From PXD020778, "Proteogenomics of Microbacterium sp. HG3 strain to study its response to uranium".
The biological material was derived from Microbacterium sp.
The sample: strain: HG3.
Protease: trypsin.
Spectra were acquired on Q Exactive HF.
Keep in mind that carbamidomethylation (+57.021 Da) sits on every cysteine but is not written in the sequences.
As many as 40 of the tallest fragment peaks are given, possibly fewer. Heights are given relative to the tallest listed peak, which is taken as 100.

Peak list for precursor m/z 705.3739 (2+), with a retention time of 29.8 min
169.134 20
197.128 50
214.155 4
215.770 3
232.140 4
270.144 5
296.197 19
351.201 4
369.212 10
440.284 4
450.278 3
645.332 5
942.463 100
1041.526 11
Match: TAPVVPAEGGAVEGR
Probability: 90%
Formula: C60H100N18O21
Precursor mass error: +1.6 ppm
Share of listed intensity explained: 94%
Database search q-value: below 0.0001
Explained peaks:
mz,ion
169.134,int. PV-CO
197.128,int. PV
232.140,y2
270.144,b3
296.197,int. PVV
351.201,b4-H2O
369.212,b4
645.332,y7
942.463,y10
1041.526,y11